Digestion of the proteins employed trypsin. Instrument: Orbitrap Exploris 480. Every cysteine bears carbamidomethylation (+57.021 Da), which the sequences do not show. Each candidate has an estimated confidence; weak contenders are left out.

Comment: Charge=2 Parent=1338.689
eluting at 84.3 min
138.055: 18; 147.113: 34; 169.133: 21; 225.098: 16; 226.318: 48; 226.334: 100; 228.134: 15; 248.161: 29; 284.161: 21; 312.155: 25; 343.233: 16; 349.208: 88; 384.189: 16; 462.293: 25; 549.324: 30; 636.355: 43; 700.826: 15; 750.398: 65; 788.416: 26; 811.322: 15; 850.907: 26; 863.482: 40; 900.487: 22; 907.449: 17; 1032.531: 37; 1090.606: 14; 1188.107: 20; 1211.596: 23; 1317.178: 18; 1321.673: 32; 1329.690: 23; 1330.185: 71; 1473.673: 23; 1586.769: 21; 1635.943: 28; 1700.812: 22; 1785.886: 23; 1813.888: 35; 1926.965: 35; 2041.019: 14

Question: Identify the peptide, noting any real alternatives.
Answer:
#1 ISTPVDVNNRDMMLNIINSSITTK (confidence 0.99)

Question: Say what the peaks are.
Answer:
147.113 y1
228.134 internal LN
248.161 y2
284.161 b3-H2O
312.155 internal PVD
349.208 y3
462.293 y4
549.324 y5
636.355 y6
750.398 y7
850.907 b15 2+
863.482 y8
907.449 b16 2+
1032.531 y18 2+
1090.606 y10
1188.107 y21 2+
1211.596 b11
1329.690 p-H2O 2+
1330.185 p-NH3 2+
1473.673 b13
1586.769 b14
1700.812 b15
1785.886 a16
1813.888 b16
1926.965 b17
2041.019 b18

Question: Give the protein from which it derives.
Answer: T-complex protein 1 subunit gamma (Cct3, Q6P502), residues 140 to 163.